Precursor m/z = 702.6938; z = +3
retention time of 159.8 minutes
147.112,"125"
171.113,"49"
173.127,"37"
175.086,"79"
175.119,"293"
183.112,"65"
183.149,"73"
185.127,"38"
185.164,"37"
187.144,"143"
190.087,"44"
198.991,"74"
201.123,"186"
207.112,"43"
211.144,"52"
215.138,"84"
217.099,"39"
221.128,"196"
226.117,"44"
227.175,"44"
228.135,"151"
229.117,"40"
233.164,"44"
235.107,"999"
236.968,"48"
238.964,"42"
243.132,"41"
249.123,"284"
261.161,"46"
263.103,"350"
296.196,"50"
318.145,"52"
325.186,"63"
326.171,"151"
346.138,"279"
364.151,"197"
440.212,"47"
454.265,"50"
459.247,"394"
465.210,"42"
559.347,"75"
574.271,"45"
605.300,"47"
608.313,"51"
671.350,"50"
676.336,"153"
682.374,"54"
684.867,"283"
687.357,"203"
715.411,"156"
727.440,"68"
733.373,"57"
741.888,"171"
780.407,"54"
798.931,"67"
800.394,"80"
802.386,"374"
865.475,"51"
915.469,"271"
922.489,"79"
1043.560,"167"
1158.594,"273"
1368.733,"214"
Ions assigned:
y1	175.119
y3	459.247
y4	574.271
y5	687.357
y6	802.386
y7	915.469
y8	1043.560
y9	1158.594
y11	1368.733
y11^2	684.867
y12^2	741.888
y15^2	922.489
b2	263.103
b3	364.151
y12-NH3^2	733.373
b3-H2O	346.138
a2	235.107
PL-CO internal	183.149
LD-CO internal	201.123
PL internal	211.144
FT-CO internal	221.128
LN internal	228.135
LD internal	229.117
FL-CO internal	233.164
FT internal	249.123
FL internal	261.161
LNP internal	325.186
PLD internal	326.171
NPLD internal	440.212
PLDK internal	454.265
PLDKID internal	682.374
Matches: {"DFTFLNPLDKIDLDFHR": "99%"}
Modifications: none; Chemical formula: C98H144N24O28; Bond coverage: 12 of 16; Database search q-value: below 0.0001; Source protein: Valine amino-acid permease (BAP3, P41815); Neutral mass: 2105.060 Da; Order taken from the database: D1-F2, F4-L5, P7-L8, F15-H16

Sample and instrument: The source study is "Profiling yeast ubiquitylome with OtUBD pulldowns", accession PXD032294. The sample was sourced from Saccharomyces cerevisiae. Experimental condition: material: whole cell lysate, affinity pulldown eluate; medium: YPD; time: mid-exponential phase. Enzymatic digestion was performed using trypsin. Instrument used: Q Exactive.